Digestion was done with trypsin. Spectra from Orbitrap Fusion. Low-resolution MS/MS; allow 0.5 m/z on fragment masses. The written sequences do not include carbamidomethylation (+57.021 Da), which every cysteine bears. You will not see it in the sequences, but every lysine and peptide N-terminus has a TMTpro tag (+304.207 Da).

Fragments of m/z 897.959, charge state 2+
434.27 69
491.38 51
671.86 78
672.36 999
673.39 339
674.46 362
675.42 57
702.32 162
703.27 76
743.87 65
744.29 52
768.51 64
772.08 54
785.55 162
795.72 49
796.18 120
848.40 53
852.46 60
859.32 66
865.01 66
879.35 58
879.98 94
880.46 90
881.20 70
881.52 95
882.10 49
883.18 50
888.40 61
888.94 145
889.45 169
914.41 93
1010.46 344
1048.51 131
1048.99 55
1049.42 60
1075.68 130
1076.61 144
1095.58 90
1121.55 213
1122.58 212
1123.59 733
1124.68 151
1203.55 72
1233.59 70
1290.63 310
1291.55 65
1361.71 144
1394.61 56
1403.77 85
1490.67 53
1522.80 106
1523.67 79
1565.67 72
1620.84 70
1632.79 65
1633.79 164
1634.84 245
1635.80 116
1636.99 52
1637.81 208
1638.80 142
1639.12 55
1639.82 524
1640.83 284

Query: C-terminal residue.
R, that is, arginine.

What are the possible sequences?
1. SISCEEIPGQQSR (90%)

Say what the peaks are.
672.36 is y6, 673.39 is y6 M+1, 702.32 is y12++, 768.51 is y7-NH3, 785.55 is y7, 881.52 is b5, 888.94 is p-H2O++, 914.41 is y8, 1010.46 is b6, 1095.58 is a7, 1123.59 is b7, 1124.68 is b7 M+1, 1203.55 is y10, 1290.63 is y11, 1291.55 is y11 M+1, 1403.77 is y12, 1620.84 is b12

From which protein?
Properdin (CFP, F7CGG5), residues 334 to 346 (not unique: other genes encoding it, 1).

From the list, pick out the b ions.
b5, b6, b7 and b12.

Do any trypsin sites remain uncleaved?
No site was missed.

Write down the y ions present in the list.
y6, y7, y8, y10, y11 and y12.